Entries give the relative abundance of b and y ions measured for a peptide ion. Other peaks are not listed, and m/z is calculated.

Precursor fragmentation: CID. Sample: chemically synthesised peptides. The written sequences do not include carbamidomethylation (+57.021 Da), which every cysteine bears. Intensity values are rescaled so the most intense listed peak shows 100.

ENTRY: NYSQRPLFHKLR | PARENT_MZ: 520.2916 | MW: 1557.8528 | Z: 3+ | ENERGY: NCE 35
Peak,MZ,Relative intensity,label
1,641.381,100.0,y10(2+)
2,597.865,11.3,y9(2+)
3,278.114,5.0,b2
4,722.912,4.6,y11(2+)
5,416.298,4.6,y3
6,553.357,2.9,y4
7,533.835,2.9,y8(2+)
8,277.182,2.7,y4(2+)
9,572.288,2.5,b9(2+)
10,910.562,2.4,y7
11,636.336,1.9,b10(2+)
12,493.204,1.6,b4
13,692.878,1.6,b11(2+)
14,649.305,1.6,b5
15,700.425,1.5,y5
16,1006.510,1.3,b8
17,350.716,1.2,y5(2+)
18,288.203,1.2,y2
19,175.119,1.1,y1
20,365.146,1.1,b3
21,859.442,1.0,b7
22,407.258,0.9,y6(2+)
23,455.785,0.8,y7(2+)
24,430.225,0.7,b7(2+)
25,325.156,0.6,b5(2+)
26,373.683,0.5,b6(2+)
27,813.509,0.5,y6
28,746.358,0.1,b6
29,1143.569,0.1,b9
30,1066.663,0.1,y8
$$$$

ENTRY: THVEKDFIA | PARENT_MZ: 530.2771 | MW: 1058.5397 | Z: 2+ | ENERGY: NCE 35
Peak,MZ,Relative intensity,label
1,485.753,100.0,b8(2+)
2,821.440,56.1,y7
3,239.114,38.7,b2
4,722.372,19.0,y6
5,338.182,18.1,b3
6,479.753,16.5,y8(2+)
7,467.225,11.9,b4
8,857.415,11.8,b7
9,710.347,8.8,b6
10,429.211,8.4,b7(2+)
11,595.320,4.5,b5
12,593.329,3.9,y5
13,203.139,3.0,y2
14,970.499,2.0,b8
15,465.234,1.6,y4
16,355.677,1.1,b6(2+)
17,350.207,0.6,y3
18,234.116,0.5,b4(2+)
19,411.224,0.2,y7(2+)
20,298.164,0.2,b5(2+)
21,361.690,0.1,y6(2+)
22,297.168,0.1,y5(2+)
23,958.499,0.1,y8
$$$$

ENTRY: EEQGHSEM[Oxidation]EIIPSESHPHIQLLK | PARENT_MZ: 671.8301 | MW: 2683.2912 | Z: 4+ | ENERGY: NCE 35
Peak,MZ,Relative intensity,label
1,749.922,100.0,y13(2+)
2,593.738,75.4,b10(2+)
3,650.280,61.9,b11(2+)
4,462.589,55.3,y12(3+)
5,537.196,22.0,b9(2+)
6,500.284,16.6,y13(3+)
7,809.409,13.1,y21(3+)
8,537.979,12.9,y14(3+)
9,644.854,11.7,y11(2+)
10,645.279,11.7,b17(3+)
11,806.464,11.0,y14(2+)
12,806.843,11.0,b14(2+)
13,766.723,8.7,y20(3+)
14,1186.468,8.0,b10
15,630.005,6.2,y16(3+)
16,870.986,6.2,y15(2+)
17,848.535,6.0,y7
18,1073.384,4.4,b9
19,424.771,3.7,y7(2+)
20,1299.552,3.5,b11
21,580.993,2.9,y15(3+)
22,581.231,2.9,b5
23,614.424,2.3,y5
24,742.322,2.3,b13(2+)
25,702.030,2.2,y18(3+)
26,797.306,2.1,b7
27,501.340,2.0,y4
28,771.346,2.0,b20(3+)
29,612.928,2.0,b16(3+)
30,387.151,1.9,b3
31,850.359,1.6,b15(2+)
32,259.092,1.6,b2
33,472.674,1.2,b8(2+)
34,747.716,0.9,y19(3+)
35,944.341,0.9,b8
36,944.503,0.9,y16(2+)
37,846.736,0.9,b22(3+)
38,1072.626,0.9,y9
39,251.166,0.8,y6(3+)
40,251.173,0.8,y4(2+)
41,918.889,0.7,b16(2+)
42,329.203,0.6,y8(3+)
43,444.173,0.6,b4
44,358.214,0.5,y9(3+)
45,401.228,0.5,y10(3+)
46,493.301,0.5,y8(2+)
47,373.281,0.5,y3
48,967.415,0.5,b17(2+)
49,1213.610,0.5,y21(2+)
50,985.594,0.5,y8
51,1288.701,0.5,y11
52,376.245,0.4,y6(2+)
53,1149.581,0.2,y20(2+)
54,283.517,0.2,y7(3+)
55,728.660,0.2,b19(3+)
56,668.263,0.2,b6
57,260.197,0.2,y2
58,1092.487,0.1,b19(2+)
59,1156.516,0.1,b20(2+)
60,1035.945,0.1,b18(2+)
$$$$

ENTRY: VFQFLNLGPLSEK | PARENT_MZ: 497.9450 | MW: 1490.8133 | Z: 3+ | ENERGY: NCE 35
Peak,MZ,Relative intensity,label
1,573.324,100.0,y5
2,630.346,72.9,y6
3,623.346,61.3,y11(2+)
4,287.166,53.3,y5(2+)
5,749.398,44.0,b6
6,485.782,29.6,y9(2+)
7,375.203,26.5,b3
8,429.240,24.1,y8(2+)
9,315.676,23.9,y6(2+)
10,559.316,22.2,y10(2+)
11,635.355,21.5,b5
12,696.880,12.9,y12(2+)
13,247.144,12.8,b2
14,522.271,11.1,b4
15,476.271,10.5,y4
16,919.504,10.1,b8
17,372.219,9.6,y7(2+)
18,276.155,9.0,y2
19,862.482,8.7,b7
20,743.430,8.6,y7
21,363.187,8.6,y3
22,857.473,4.4,y8
23,147.113,1.6,y1
24,1117.625,0.2,y10
25,970.557,0.2,y9
26,182.097,0.1,y3(2+)
27,1016.556,0.1,b9
$$$$

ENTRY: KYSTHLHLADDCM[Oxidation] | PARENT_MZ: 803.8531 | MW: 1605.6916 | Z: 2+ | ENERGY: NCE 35
Peak,MZ,Relative intensity,label
1,740.259,100.0,y6
2,721.330,77.6,b12(2+)
3,730.388,55.0,b6
4,980.531,51.4,b8
5,877.318,44.8,y7
6,1281.622,44.6,b11
7,1166.595,38.7,b10
8,1051.568,36.8,b9
9,867.447,34.8,b7
10,326.084,27.4,y2
11,627.175,21.9,y5
12,739.806,19.9,y12(2+)
13,617.304,17.6,b5
14,990.402,17.4,y8
15,441.111,16.0,y3
16,641.315,16.0,b11(2+)
17,1315.541,12.8,y11
18,556.138,11.9,y4
19,1127.461,6.5,y9
20,658.274,5.7,y11(2+)
21,1228.509,5.5,y10
22,583.801,4.8,b10(2+)
23,614.758,4.1,y10(2+)
24,526.288,3.6,b9(2+)
25,292.166,3.3,b2
26,480.245,3.1,b4
27,1478.604,2.3,y12
28,1441.653,2.2,b12
29,439.163,1.8,y7(2+)
30,564.234,1.6,y9(2+)
31,379.198,1.6,b3
32,434.227,1.4,b7(2+)
$$$$

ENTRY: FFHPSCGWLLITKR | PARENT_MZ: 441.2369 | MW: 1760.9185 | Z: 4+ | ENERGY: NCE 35
Peak,MZ,Relative intensity,label
1,538.957,100.0,y13(3+)
2,432.203,81.2,b3
3,665.869,70.2,y11(2+)
4,517.346,47.6,y4
5,404.262,44.7,y3
6,489.934,32.2,y12(3+)
7,573.826,25.3,y9(2+)
8,493.811,25.3,y8(2+)
9,630.430,21.1,y5
10,372.261,19.8,y6(2+)
11,566.755,19.6,b9(2+)
12,510.213,18.7,b8(2+)
13,295.144,15.4,b2
14,465.300,13.4,y7(2+)
15,617.342,11.9,y10(2+)
16,315.719,9.4,y5(2+)
17,382.887,8.8,y9(3+)
18,259.176,8.2,y4(2+)
19,623.297,8.2,b10(2+)
20,388.663,7.4,b6(2+)
21,175.119,7.2,y1
22,616.288,5.7,b5
23,417.174,5.7,b7(2+)
24,529.256,5.4,b4
25,308.648,5.3,b5(2+)
26,303.214,4.8,y2
27,743.514,4.6,y6
28,310.536,4.3,y7(3+)
29,248.509,4.1,y6(3+)
30,216.605,3.3,b3(2+)
31,1019.419,3.1,b8
32,202.634,2.7,y3(2+)
33,734.398,2.3,y12(2+)
34,833.340,1.9,b7
35,1132.503,1.8,b9
36,173.120,1.8,y4(3+)
37,776.318,1.3,b6
38,986.615,0.8,y8
39,265.132,0.8,b4(2+)
40,152.111,0.7,y2(2+)
41,444.248,0.4,y11(3+)
42,730.363,0.4,b12(2+)
43,679.839,0.3,b11(2+)
44,1245.587,0.2,b10
45,794.411,0.2,b13(2+)
46,1146.645,0.1,y9
47,929.593,0.1,y7
$$$$

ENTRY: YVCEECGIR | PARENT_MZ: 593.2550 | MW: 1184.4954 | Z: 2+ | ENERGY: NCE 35
Peak,MZ,Relative intensity,label
1,923.371,100.0,y7
2,462.189,79.2,y7(2+)
3,763.340,28.8,y6
4,634.298,17.5,y5
5,263.139,14.8,b2
6,505.255,12.6,y4
7,423.170,11.9,b3
8,1011.391,9.5,b8
9,511.723,7.6,y8(2+)
10,345.224,5.9,y3
11,552.212,4.8,b4
12,681.255,4.2,b5
13,841.286,2.8,b6
14,175.119,2.4,y1
15,1022.439,1.6,y8
16,288.203,1.5,y2
17,898.307,0.9,b7
18,253.131,0.1,y4(2+)
19,317.652,0.1,y5(2+)
$$$$

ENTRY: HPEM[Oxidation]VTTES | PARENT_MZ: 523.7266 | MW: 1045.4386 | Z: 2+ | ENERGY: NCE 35
Peak,MZ,Relative intensity,label
1,471.205,100.0,b8(2+)
2,711.313,35.8,b6
3,812.334,34.4,y7
4,812.361,34.4,b7
5,941.403,23.8,b8
6,610.265,20.9,b5
7,511.197,19.1,b4
8,336.140,15.0,y3
9,437.188,13.7,y4
10,235.092,9.6,y2
11,235.119,9.6,b2
12,406.684,3.4,b7(2+)
13,356.160,2.1,b6(2+)
14,364.162,1.8,b3
15,536.256,1.5,y5
16,683.292,1.5,y6
17,909.387,0.7,y8
18,305.636,0.3,b5(2+)
19,256.102,0.3,b4(2+)
$$$$

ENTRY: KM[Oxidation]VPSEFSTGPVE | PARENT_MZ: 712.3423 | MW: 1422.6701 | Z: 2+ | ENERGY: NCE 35
Peak,MZ,Relative intensity,label
1,638.816,100.0,b12(2+)
2,1049.479,75.0,y10
3,835.402,53.3,b7
4,589.282,51.7,b11(2+)
5,589.283,51.7,y6
6,375.206,39.2,b3
7,1080.503,35.2,b10
8,1023.482,34.8,b9
9,922.434,32.4,b8
10,688.333,30.1,b6
11,502.251,22.2,y5
12,736.351,21.1,y7
13,401.203,20.5,y4
14,344.182,17.3,y3
15,1148.547,7.9,y11
16,559.291,4.6,b5
17,276.138,3.8,b2
18,865.394,3.2,y8
19,952.426,3.2,y9
20,247.129,3.0,y2
21,1276.624,2.9,b12
22,540.755,2.2,b10(2+)
23,472.259,1.7,b4
24,1177.556,0.9,b11
25,1295.582,0.8,y12
26,512.244,0.3,b9(2+)
27,418.205,0.1,b7(2+)
$$$$

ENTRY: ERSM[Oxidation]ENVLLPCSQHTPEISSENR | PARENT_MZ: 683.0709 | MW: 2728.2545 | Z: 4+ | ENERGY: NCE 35
Peak,MZ,Relative intensity,label
1,821.368,100.0,y14(2+)
2,544.774,34.1,b9(2+)
3,547.914,29.1,y14(3+)
4,877.910,15.3,y15(2+)
5,488.232,14.6,b8(2+)
6,934.452,14.2,y16(2+)
7,975.456,9.1,b8
8,1088.541,8.0,b9
9,585.609,7.0,y15(3+)
10,673.316,6.0,b11(2+)
11,431.690,5.5,b7(2+)
12,623.304,5.1,y16(3+)
13,742.349,5.0,b19(3+)
14,862.372,4.7,b7
15,1012.962,4.4,b17(2+)
16,592.269,4.0,y5
17,505.237,3.8,y4
18,713.338,2.3,b18(3+)
19,763.304,2.2,b6
20,931.448,2.1,y8
21,600.279,2.0,b15(3+)
22,593.300,1.9,b10(2+)
23,705.353,1.8,y6
24,649.261,1.8,b5
25,649.310,1.8,y11(2+)
26,566.596,1.7,b14(3+)
27,417.701,1.5,y7(2+)
28,466.228,1.4,y8(2+)
29,373.183,1.3,b3
30,852.388,1.3,b22(3+)
31,849.390,1.1,b14(2+)
32,418.204,1.0,y3
33,382.156,1.0,b6(2+)
34,520.218,1.0,b4
35,353.180,1.0,y6(2+)
36,1069.504,1.0,b18(2+)
37,815.378,0.9,y21(3+)
38,786.367,0.8,y20(3+)
39,737.355,0.8,y19(3+)
40,656.327,0.8,y17(3+)
41,286.151,0.8,b2
42,632.629,0.8,b16(3+)
43,834.395,0.7,y7
44,515.563,0.7,y13(3+)
45,260.613,0.7,b4(2+)
46,899.914,0.6,b15(2+)
47,289.162,0.6,y2
48,1105.529,0.5,y19(2+)
49,694.341,0.3,y18(3+)
50,253.122,0.3,y4(2+)
51,296.638,0.3,y5(2+)
52,948.441,0.2,b16(2+)
53,780.861,0.2,b13(2+)
54,390.523,0.2,y10(3+)
55,1222.563,0.2,y21(2+)
56,325.134,0.2,b5(2+)
57,433.209,0.2,y11(3+)
$$$$

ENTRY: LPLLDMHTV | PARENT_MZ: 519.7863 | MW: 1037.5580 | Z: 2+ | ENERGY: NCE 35
Peak,MZ,Relative intensity,label
1,463.244,100.0,y8(2+)
2,461.247,30.9,b8(2+)
3,828.428,30.1,y7
4,602.260,23.9,y5
5,715.344,22.9,y6
6,552.339,17.6,b5
7,324.228,14.5,b3
8,211.144,14.0,b2
9,487.233,12.8,y4
10,820.439,11.0,b7
11,219.134,8.6,y2
12,414.718,8.6,y7(2+)
13,437.312,8.0,b4
14,925.481,7.8,y8
15,356.193,5.2,y3
16,410.723,4.2,b7(2+)
17,683.380,1.9,b6
18,921.486,1.2,b8
19,358.176,1.0,y6(2+)
20,301.634,0.8,y5(2+)
21,244.120,0.5,y4(2+)
$$$$